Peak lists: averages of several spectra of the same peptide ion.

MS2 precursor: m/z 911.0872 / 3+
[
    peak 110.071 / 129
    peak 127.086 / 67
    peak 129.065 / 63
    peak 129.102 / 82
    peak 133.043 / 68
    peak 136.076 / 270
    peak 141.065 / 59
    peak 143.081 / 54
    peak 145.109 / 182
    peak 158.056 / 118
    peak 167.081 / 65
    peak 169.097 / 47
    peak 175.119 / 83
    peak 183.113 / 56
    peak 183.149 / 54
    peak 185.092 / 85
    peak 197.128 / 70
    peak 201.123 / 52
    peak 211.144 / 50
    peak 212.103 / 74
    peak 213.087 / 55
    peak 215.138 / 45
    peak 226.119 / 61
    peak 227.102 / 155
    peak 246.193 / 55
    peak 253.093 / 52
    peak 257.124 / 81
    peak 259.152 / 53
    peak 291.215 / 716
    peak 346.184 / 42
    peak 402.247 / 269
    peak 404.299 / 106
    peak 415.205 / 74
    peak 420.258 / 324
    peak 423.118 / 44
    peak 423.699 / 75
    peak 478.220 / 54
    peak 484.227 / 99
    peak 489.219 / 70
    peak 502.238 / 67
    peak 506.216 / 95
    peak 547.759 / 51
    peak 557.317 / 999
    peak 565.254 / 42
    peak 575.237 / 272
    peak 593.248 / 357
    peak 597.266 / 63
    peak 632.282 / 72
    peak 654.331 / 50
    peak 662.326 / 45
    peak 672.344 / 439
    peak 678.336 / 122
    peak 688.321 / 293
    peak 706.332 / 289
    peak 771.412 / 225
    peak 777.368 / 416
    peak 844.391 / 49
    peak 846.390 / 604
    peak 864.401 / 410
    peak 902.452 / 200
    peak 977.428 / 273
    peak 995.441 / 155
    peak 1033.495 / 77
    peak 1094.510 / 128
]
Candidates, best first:
- (itraq4)-NSC(cam)SIASMVLTTEC(cam)MMVDHEK(itraq4): very high, 99%
Elemental formula: C105[13C]6H187N29[15N]2O38S5
Share of listed intensity explained: 77%
Bonds covered: 17 of 20
Residues the ladder does not order: L10-E13
Peaks accounted for:
[
    peak 110.071 / 129 = imm(H)
    peak 127.086 / 67 = ?
    peak 129.065 / 63 = ?
    peak 129.102 / 82 = ?
    peak 133.043 / 68 = imm(C(cam))
    peak 136.076 / 270 = ?
    peak 141.065 / 59 = ?
    peak 143.081 / 54 = ?
    peak 145.109 / 182 = intact tag
    peak 158.056 / 118 = ?
    peak 167.081 / 65 = ?
    peak 169.097 / 47 = ?
    peak 175.119 / 83 = ?
    peak 183.113 / 56 = internal SI-18
    peak 183.149 / 54 = ?
    peak 185.092 / 85 = ?
    peak 197.128 / 70 = internal LT-18
    peak 201.123 / 52 = internal SI
    peak 211.144 / 50 = ?
    peak 212.103 / 74 = ?
    peak 213.087 / 55 = ?
    peak 215.138 / 45 = internal LT
    peak 226.119 / 61 = ?
    peak 227.102 / 155 = ?
    peak 246.193 / 55 = ?
    peak 253.093 / 52 = internal DH
    peak 257.124 / 81 = ?
    peak 259.152 / 53 = b1
    peak 291.215 / 716 = y1
    peak 346.184 / 42 = b2
    peak 402.247 / 269 = y2-18
    peak 404.299 / 106 = ?
    peak 415.205 / 74 = ?
    peak 420.258 / 324 = y2
    peak 423.118 / 44 = internal C(cam)MM
    peak 423.699 / 75 = ?
    peak 478.220 / 54 = a3
    peak 484.227 / 99 = ?
    peak 489.219 / 70 = ?
    peak 502.238 / 67 = ?
    peak 506.216 / 95 = b3
    peak 547.759 / 51 = ?
    peak 557.317 / 999 = y3
    peak 565.254 / 42 = a4
    peak 575.237 / 272 = b4-18
    peak 593.248 / 357 = b4
    peak 597.266 / 63 = y8(2+)
    peak 632.282 / 72 = ?
    peak 654.331 / 50 = y4-18
    peak 662.326 / 45 = ?
    peak 672.344 / 439 = y4
    peak 678.336 / 122 = a5
    peak 688.321 / 293 = b5-18
    peak 706.332 / 289 = b5
    peak 771.412 / 225 = y5
    peak 777.368 / 416 = b6
    peak 844.391 / 49 = ?
    peak 846.390 / 604 = b7-18
    peak 864.401 / 410 = b7
    peak 902.452 / 200 = y6
    peak 977.428 / 273 = b8-18
    peak 995.441 / 155 = b8
    peak 1033.495 / 77 = y7
    peak 1094.510 / 128 = b9
]

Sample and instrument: Species: Plasmodium falciparum. Ion dissociation was performed by HCD.